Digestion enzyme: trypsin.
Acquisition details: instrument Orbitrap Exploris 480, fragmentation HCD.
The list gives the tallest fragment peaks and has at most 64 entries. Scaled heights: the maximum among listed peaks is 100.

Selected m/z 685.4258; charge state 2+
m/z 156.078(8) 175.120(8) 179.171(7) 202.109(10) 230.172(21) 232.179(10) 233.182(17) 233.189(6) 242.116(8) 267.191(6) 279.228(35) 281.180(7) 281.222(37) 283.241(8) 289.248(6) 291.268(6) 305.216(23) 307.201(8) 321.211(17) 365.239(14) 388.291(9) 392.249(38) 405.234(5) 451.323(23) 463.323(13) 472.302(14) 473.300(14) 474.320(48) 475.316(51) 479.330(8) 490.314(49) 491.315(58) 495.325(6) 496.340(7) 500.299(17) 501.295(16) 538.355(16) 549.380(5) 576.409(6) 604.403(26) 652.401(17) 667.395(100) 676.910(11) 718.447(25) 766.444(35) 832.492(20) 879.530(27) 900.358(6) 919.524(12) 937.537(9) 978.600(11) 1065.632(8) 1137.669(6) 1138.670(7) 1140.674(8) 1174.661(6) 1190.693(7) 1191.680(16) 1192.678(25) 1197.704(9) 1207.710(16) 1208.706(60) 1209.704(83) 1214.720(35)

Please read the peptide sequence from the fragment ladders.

Since the precursor at m/z 685.4258 has charge 2+, its neutral mass is 1368.837 Da.

The y ladder begins at 19.018 (water plus a proton) and is read from the C-terminus:
y1 451.323: +432.305 = K(+304.21)
y2 538.355: +87.032 = S
y3 652.401: +114.046 = N
y4 766.444: +114.043 = N
y5 879.530: +113.086 = L/I
y6 978.600: +99.070 = V
Whole peptide (MH+) minus the last y ion: 391.24 = S with the terminal +304.21

b series read N-terminus first; origin at a proton (1.007):
b1 392.249: +391.242 = S with the terminal +304.21
b2 491.315: +99.066 = V
b3 604.403: +113.088 = L/I
b4 718.447: +114.044 = N
b5 832.492: +114.045 = N
b6 919.524: +87.032 = S
What is left from the last b ion to MH+ less water: 432.31 = K(+304.21)

Record: peptide [+304.2071]-SVLNNSK[+304.2071], matched; mass 1368.822 Da, calculated. Note that the steps do not separate L from I.

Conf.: 0.99
Interpreted peaks:
451.323  y_1
538.355  y_2
652.401  y_3
766.444  y_4
879.530  y_5
978.600  y_6
392.249  b_1
491.315  b_2
604.403  b_3
718.447  b_4
832.492  b_5
919.524  b_6
463.323  a_2
576.409  a_3
676.910  p-NH3^2
305.216  tag ion